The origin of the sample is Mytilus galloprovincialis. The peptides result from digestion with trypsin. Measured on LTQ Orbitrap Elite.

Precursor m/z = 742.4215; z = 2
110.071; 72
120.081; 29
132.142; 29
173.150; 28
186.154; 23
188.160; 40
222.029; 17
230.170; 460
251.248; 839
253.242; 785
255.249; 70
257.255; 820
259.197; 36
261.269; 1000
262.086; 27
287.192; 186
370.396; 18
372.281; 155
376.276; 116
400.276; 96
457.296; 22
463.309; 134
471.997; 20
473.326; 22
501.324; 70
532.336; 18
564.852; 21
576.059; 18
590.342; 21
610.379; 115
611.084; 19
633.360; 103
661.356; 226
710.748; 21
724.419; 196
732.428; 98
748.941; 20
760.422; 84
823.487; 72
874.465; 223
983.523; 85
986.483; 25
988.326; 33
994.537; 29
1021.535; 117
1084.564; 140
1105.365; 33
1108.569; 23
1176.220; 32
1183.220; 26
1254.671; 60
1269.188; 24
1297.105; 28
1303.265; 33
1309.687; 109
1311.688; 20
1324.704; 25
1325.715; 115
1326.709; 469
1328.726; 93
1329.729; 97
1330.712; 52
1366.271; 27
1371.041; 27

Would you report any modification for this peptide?
Yes. What should be reported: a TMT 6/10/11-plex tag on the N-terminus, carbamidomethylation on C4 and a TMT 6/10/11-plex tag on K9.

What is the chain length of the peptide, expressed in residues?
9 residues.

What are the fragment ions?
376.28 [y1], 463.31 [y2], 610.38 [y3], 724.42 [y4], 823.49 [y5], 983.52 [y6], 1084.56 [y7], 287.19 [b1], 400.28 [b2], 501.32 [b3], 661.36 [b4], 760.42 [b5], 874.47 [b6], 1021.54 [b7], 1108.57 [b8], 259.20 [a1], 372.28 [a2], 473.33 [a3], 633.36 [a4], 732.43 [a5], 120.08 [Imm-F], 230.17 [tag ion]

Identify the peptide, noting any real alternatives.
- (+229.16)-GITC(+57.02)VNFSK(+229.16), 0.99

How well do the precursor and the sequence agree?
theoretical_mz=742.4208; error=+1.0 ppm.